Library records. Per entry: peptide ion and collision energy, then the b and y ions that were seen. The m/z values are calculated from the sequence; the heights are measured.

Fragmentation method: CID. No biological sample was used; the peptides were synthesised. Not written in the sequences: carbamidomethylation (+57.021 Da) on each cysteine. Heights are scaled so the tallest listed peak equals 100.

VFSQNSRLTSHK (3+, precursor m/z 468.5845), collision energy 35
1. (147.113, 1%) y1
2. (186.106, 1%) y3(2+)
3. (236.629, 1%) y4(2+)
4. (247.144, 10%) b2
5. (284.172, 1%) y2
6. (293.171, 1%) y5(2+)
7. (334.176, 1%) b3
8. (371.204, 1%) y3
9. (371.222, 1%) y6(2+)
10. (410.209, 1%) b7(2+)
11. (414.738, 1%) y7(2+)
12. (462.235, 1%) b4
13. (471.759, 1%) y8(2+)
14. (472.251, 1%) y4
15. (517.275, 1%) b9(2+)
16. (535.789, 2%) y9(2+)
17. (576.278, 1%) b5
18. (579.305, 100%) y10(2+)
19. (585.336, 1%) y5
20. (629.320, 2%) b11(2+)
21. (652.839, 19%) y11(2+)
22. (663.310, 1%) b6
23. (741.437, 1%) y6
24. (819.411, 1%) b7
25. (828.469, 1%) y7
26. (932.495, 1%) b8
27. (942.512, 1%) y8
28. (1033.542, 1%) b9
29. (1120.575, 1%) b10

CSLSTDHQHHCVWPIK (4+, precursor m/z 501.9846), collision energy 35
1. (147.113, 3%) y1
2. (179.128, 2%) y3(2+)
3. (248.070, 10%) b2
4. (260.197, 6%) y2
5. (272.168, 4%) y4(2+)
6. (313.834, 3%) y7(3+)
7. (321.702, 6%) y5(2+)
8. (356.151, 7%) b9(3+)
9. (357.250, 15%) y3
10. (361.154, 6%) b3
11. (401.163, 23%) b7(2+)
12. (401.718, 23%) y6(2+)
13. (401.837, 23%) b10(3+)
14. (402.206, 13%) y9(3+)
15. (447.893, 85%) y10(3+)
16. (448.186, 85%) b4
17. (455.180, 13%) b11(3+)
18. (465.193, 10%) b8(2+)
19. (470.247, 71%) y7(2+)
20. (486.235, 58%) y11(3+)
21. (519.917, 36%) y12(3+)
22. (533.722, 25%) b9(2+)
23. (538.777, 16%) y8(2+)
24. (543.329, 29%) y4
25. (548.928, 93%) y13(3+)
26. (549.234, 93%) b5
27. (550.230, 20%) b13(3+)
28. (582.581, 31%) b14(3+)
29. (586.623, 100%) y14(3+)
30. (602.252, 33%) b10(2+)
31. (615.634, 68%) y15(3+)
32. (620.275, 19%) b15(3+)
33. (642.397, 23%) y5
34. (664.261, 12%) b6
35. (671.335, 16%) y10(2+)
36. (682.267, 7%) b11(2+)
37. (731.801, 7%) b12(2+)
38. (779.373, 7%) y12(2+)
39. (801.320, 2%) b7
40. (802.428, 15%) y6
41. (822.889, 9%) y13(2+)
42. (824.841, 16%) b13(2+)
43. (873.367, 5%) b14(2+)
44. (929.378, 1%) b8
45. (939.487, 2%) y7
46. (1066.437, 1%) b9

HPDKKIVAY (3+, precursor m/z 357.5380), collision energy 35
1. (118.063, 1%) b2(2+)
2. (175.577, 1%) b3(2+)
3. (182.081, 35%) y1
4. (235.119, 5%) b2
5. (239.624, 1%) b4(2+)
6. (253.118, 7%) y2
7. (297.186, 1%) y5(2+)
8. (303.672, 1%) b5(2+)
9. (350.146, 11%) b3
10. (360.214, 1%) b6(2+)
11. (409.748, 9%) b7(2+)
12. (418.747, 1%) y7(2+)
13. (445.266, 100%) b8(2+)
14. (465.271, 1%) y4
15. (467.274, 15%) y8(2+)
16. (478.241, 1%) b4
17. (593.366, 1%) y5
18. (606.336, 1%) b5
19. (719.420, 1%) b6
20. (721.461, 1%) y6
21. (836.488, 1%) y7

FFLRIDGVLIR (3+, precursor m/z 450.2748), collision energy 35
1. (144.605, 1%) y2(2+)
2. (175.119, 1%) y1
3. (201.147, 2%) y3(2+)
4. (250.681, 1%) y4(2+)
5. (279.192, 1%) y5(2+)
6. (282.668, 1%) b4(2+)
7. (288.203, 3%) y2
8. (295.144, 11%) b2
9. (339.210, 1%) b5(2+)
10. (393.248, 1%) y7(2+)
11. (396.724, 6%) b6(2+)
12. (401.287, 11%) y3
13. (408.228, 2%) b3
14. (425.235, 1%) b7(2+)
15. (471.298, 4%) y8(2+)
16. (474.769, 3%) b8(2+)
17. (500.355, 1%) y4
18. (527.840, 100%) y9(2+)
19. (531.311, 2%) b9(2+)
20. (557.377, 4%) y5
21. (564.329, 1%) b4
22. (601.374, 19%) y10(2+)
23. (672.404, 2%) y6
24. (677.413, 1%) b5
25. (785.488, 1%) y7
26. (792.440, 1%) b6
27. (849.462, 1%) b7
28. (948.530, 1%) b8
29. (1061.614, 1%) b9

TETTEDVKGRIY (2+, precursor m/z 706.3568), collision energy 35
1. (231.098, 11%) b2
2. (295.165, 3%) y2
3. (332.145, 7%) b3
4. (368.229, 2%) y6(2+)
5. (425.743, 4%) y7(2+)
6. (433.193, 2%) b4
7. (451.266, 7%) y3
8. (481.227, 4%) b9(2+)
9. (490.264, 6%) y8(2+)
10. (508.288, 84%) y4
11. (540.788, 21%) y9(2+)
12. (559.278, 83%) b10(2+)
13. (562.235, 2%) b5
14. (591.312, 100%) y10(2+)
15. (615.820, 47%) b11(2+)
16. (636.383, 59%) y5
17. (655.833, 8%) y11(2+)
18. (677.262, 13%) b6
19. (735.451, 52%) y6
20. (776.331, 6%) b7
21. (850.478, 44%) y7
22. (904.426, 2%) b8
23. (961.447, 6%) b9
24. (979.521, 24%) y8
25. (1080.568, 18%) y9
26. (1117.548, 6%) b10
27. (1181.616, 20%) y10
28. (1230.632, 1%) b11
29. (1310.659, 1%) y11

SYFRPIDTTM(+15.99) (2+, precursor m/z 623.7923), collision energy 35
1. (251.103, 15%) b2
2. (267.101, 27%) y2
3. (326.166, 1%) b5(2+)
4. (368.149, 23%) y3
5. (398.171, 9%) b3
6. (425.210, 1%) y7(2+)
7. (440.222, 1%) b7(2+)
8. (483.176, 34%) y4
9. (490.745, 2%) b8(2+)
10. (498.745, 22%) y8(2+)
11. (541.269, 14%) b9(2+)
12. (554.272, 95%) b4
13. (580.276, 3%) y9(2+)
14. (651.325, 2%) b5
15. (693.312, 82%) y6
16. (764.409, 89%) b6
17. (849.413, 30%) y7
18. (879.436, 60%) b7
19. (980.484, 45%) b8
20. (996.482, 56%) y8
21. (1081.531, 100%) b9
22. (1159.545, 1%) y9

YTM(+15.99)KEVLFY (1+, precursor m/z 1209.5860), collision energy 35
1. (412.154, 2%) b3
2. (442.234, 1%) y3
3. (540.249, 3%) b4
4. (541.302, 1%) y4
5. (669.291, 8%) b5
6. (670.345, 1%) y5
7. (768.360, 24%) b6
8. (798.440, 4%) y6
9. (881.444, 53%) b7
10. (945.475, 2%) y7
11. (1028.512, 100%) b8
12. (1046.523, 1%) y8